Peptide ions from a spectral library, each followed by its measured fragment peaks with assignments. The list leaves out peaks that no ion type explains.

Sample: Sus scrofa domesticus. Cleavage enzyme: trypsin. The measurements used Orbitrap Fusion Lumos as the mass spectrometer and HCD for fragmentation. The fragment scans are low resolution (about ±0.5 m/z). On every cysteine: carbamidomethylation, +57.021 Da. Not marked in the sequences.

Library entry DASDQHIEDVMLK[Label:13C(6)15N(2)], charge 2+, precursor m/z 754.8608
155.2;74 = y1
187.1;31 = b2
268.2;65 = y2
399.2;29 = y3
498.3;63 = y4
561.0;29 = y9++
618.4;26 = y10++
654.2;48 = b6
662.0;73 = y11++
742.3;46 = y6
746.1;100 = prec-H2O++
767.3;34 = b7
855.4;51 = y7
856.4;35 = y7 13C
992.4;63 = y8
1011.3;52 = b9
1110.3;66 = b10
1241.4;55 = b11
Confidence: 99%

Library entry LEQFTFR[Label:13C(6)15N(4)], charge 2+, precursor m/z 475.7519
120.1;6 = imm F
185.3;15 = y1
215.2;58 = a2
243.1;26 = b2
332.2;12 = y2
345.7;14 = y5-H2O++
371.2;8 = b3
433.2;26 = y3
434.1;4 = y3 13C
580.3;51 = y4
581.2;12 = y4 13C
690.3;8 = y5-H2O
691.3;13 = y5-NH3
708.2;100 = y5
709.2;30 = y5 13C
819.3;5 = y6-H2O
820.4;5 = y6-NH3
837.3;26 = y6
838.3;12 = y6 13C
Confidence: 99%

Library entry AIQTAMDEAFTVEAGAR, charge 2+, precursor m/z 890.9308
157.1;26 = a2 or y1-H2O
185.1;24 = b2
303.2;10 = y3
313.2;30 = b3
374.2;17 = y4
396.1;20 = b4-H2O
414.3;19 = b4
467.3;40 = b5-H2O
485.2;18 = b5
503.3;26 = y5
504.1;10 = y5 13C
602.2;20 = y6
703.3;43 = y7
704.3;10 = y7 13C
790.0;26 = y15-H2O++
850.3;45 = y8
851.4;17 = y8 13C
860.3;9 = b8
921.4;53 = y9
922.4;23 = y9 13C
1032.5;13 = y10-H2O
1050.4;40 = y10
1051.4;17 = y10 13C
1165.4;69 = y11
1166.5;53 = y11 13C
1296.5;100 = y12
1297.5;57 = y12 13C
1367.5;43 = y13
1368.5;34 = y13 13C
1468.5;49 = y14
1469.6;43 = y14 13C
Confidence: 99%